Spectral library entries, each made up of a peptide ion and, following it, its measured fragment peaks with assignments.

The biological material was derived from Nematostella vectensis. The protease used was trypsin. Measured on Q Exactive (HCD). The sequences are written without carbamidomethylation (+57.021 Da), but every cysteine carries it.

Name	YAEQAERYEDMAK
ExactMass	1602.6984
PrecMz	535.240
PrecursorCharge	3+
Ion m/z	I(rel)	assignment
119.05	11
120.08	8
129.10	17	y1-H2O+
130.09	11	y1-NH3+
136.08	100	imm. Y
147.04	4
147.11	17	y1+
159.09	7
166.06	26
169.13	7
171.08	8
175.12	9
183.15	7
189.09	7
201.12	4	y2-NH3+
207.11	38	a2+
217.08	4
217.14	5
218.15	10	y2+
219.08	4
223.16	9
226.12	10
233.13	6
234.12	17
235.11	12	b2+
246.16	4
251.15	27
261.12	7
327.17	5
349.19	13	y3+
368.64	4
382.64	4
420.74	6
464.22	4	y4+
481.22	5
497.26	5
517.26	4
556.76	5
599.29	4
601.31	5
610.30	5
612.27	5	y10-NH3++
616.30	10
620.78	10	y10++
659.34	5
667.84	5
676.29	9	y11-H2O++
676.86	29
685.31	25	y11++
698.36	6
701.35	4
703.41	12
720.82	27	y12++
765.87	6
811.44	4
839.41	5
840.48	9
961.42	8
962.42	10
1021.42	9
1026.55	5
1092.46	8
1127.59	8
1223.50	5
Confidence: secure

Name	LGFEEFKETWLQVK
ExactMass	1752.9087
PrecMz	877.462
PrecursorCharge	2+
Ion m/z	I(rel)	assignment
129.10	93	y1-H2O+
130.06	16
130.09	43	y1-NH3+
147.11	75	y1+
159.09	30	imm. W
177.10	19	internal GF-CO
205.10	19	internal GF
215.14	81
242.15	20	internal LQ
243.13	72
246.13	68
246.18	100	y2+
259.09	23	internal EE
277.12	34	internal FE
300.15	58
318.18	33	b3+
333.15	17
356.23	29	y3-H2O+
357.21	36	y3-NH3+
374.24	42	y3+
389.24	21
406.16	37	internal FEE
447.22	29	b4+
462.20	16
463.19	18	internal GFEE
487.32	39	y4+
526.30	26
576.27	26	b5+
591.36	24
673.41	28	y5+
721.39	31
723.34	17	b6+
741.47	43
755.37	16
774.45	45	y6+
792.41	21	y12++
792.90	24
811.43	20
820.91	37	y13++
821.41	48	y13++ M+1
834.47	89
854.54	33
860.45	38
868.46	17	precursor-H2O++
868.95	36	precursor-NH3++
885.48	16	y7-H2O+
903.49	50	y7+
962.46	17	b8-H2O+
986.48	17
987.55	32
1010.63	19
1027.50	18
1031.59	51	y8+
1043.50	16
1081.52	20	b9+
1100.53	21
1111.69	35
1112.69	36
1178.66	62	y9+
1194.07	29
1267.59	34	b10+
1307.69	32	y10+
1380.67	28	b11+
1508.74	21	b12+
Confidence: secure

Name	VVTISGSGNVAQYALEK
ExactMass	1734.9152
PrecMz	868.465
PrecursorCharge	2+
Ion m/z	I(rel)	assignment
129.10	9	y1-H2O+
130.09	6	y1-NH3+
136.08	5	imm. Y
147.08	5
147.11	15	y1+
147.19	4
169.13	5
171.15	63	a2+
187.14	71	internal TI-CO
199.14	80	b2+
201.12	19	internal VT
215.14	29	internal TI
255.17	4
256.17	7
258.15	13	y2-H2O+
276.16	14	y2+
282.18	97	b3-H2O+
284.16	5	internal TIS-H2O
296.20	6
300.19	81	b3+
302.17	17	internal TIS
324.19	4
342.20	4
363.16	4	internal AQY
367.27	15
369.21	6
383.23	13
385.28	9	a4+
386.13	4
389.24	22	y3+
395.27	25	b4-H2O+
401.24	5	internal VTIS
408.23	7
413.28	6	b4+
460.28	27	y4+
482.30	6	b5-H2O+
484.21	4
485.20	5
500.31	4	b5+
502.22	8
623.34	29	y5+
653.33	6	y13-H2O++
662.33	8	y13++
734.38	5	y6-NH3+
751.40	16	y6+
815.42	4	b9+
822.43	51	y7+
824.43	5
825.42	5
864.38	5
914.50	5	b10+
921.50	12	y8+
935.42	5
1035.54	12	y9+
1048.51	5
1092.57	30	y10+
1179.60	20	y11+
1219.60	5	y12-NH3+
1236.62	61	y12+
1305.65	8	y13-H2O+
1306.64	11	y13-H2O+ M+1
1323.65	100	y13+
1436.74	13	y14+
1537.78	14	y15+
Confidence: secure